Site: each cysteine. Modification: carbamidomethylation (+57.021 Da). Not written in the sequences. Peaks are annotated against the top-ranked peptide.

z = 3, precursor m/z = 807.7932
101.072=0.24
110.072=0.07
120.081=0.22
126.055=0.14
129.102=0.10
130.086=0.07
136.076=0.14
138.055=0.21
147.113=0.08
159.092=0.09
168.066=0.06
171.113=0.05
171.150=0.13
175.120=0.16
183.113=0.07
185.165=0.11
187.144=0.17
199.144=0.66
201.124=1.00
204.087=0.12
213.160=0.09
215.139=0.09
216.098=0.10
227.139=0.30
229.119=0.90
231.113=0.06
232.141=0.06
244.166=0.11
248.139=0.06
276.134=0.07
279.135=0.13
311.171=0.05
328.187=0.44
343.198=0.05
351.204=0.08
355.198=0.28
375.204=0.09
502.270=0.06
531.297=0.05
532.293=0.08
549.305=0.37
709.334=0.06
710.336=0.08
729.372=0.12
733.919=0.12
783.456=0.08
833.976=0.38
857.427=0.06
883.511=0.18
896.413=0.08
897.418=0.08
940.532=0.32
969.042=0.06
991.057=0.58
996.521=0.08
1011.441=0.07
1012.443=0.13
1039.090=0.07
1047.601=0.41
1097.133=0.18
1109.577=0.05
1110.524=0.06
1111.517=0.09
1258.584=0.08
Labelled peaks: 175.120 is y1, 729.372 is y6, 857.427 is y7, 733.919 is y12 2+, 783.456 is y13 2+, 833.976 is y14 2+, 883.511 is y15 2+, 940.532 is y16 2+, 991.057 is y17 2+, 1047.601 is y18 2+, 1097.133 is y19 2+, 229.119 is b2, 328.187 is b3, 1039.090 is y18-NH3 2+, 201.124 is a2, 171.150 is VV-CO internal, 185.165 is IV-CO internal, 187.144 is LT-CO internal, 199.144 is VV internal, 213.160 is IV internal, 215.139 is LT internal, 216.098 is TN internal, 101.072 is immonium Q
Likeliest peptide: DIVLTNVTVVQLLRQPCPVTR (confident, 99%)
Formula: C106H185N31O31S; Theoretical neutral mass: 2420.3573 Da; Explained intensity: 61%; Cleavages seen: 11 of 20; Protein: Glyceraldehyde-3-phosphate dehydrogenase, testis-specific (GAPDHS, O14556); Position in protein: 5-25; Organism: Homo sapiens; Observed mass: 2420.358 Da; Order not shown by the fragments: D1-I2, V10-R14, P16-T20

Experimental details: Species of origin: Homo sapiens. Recorded for this sample: material: ejaculated spermatozoa. Digestion of the proteins employed trypsin. Fragmentation technique: HCD.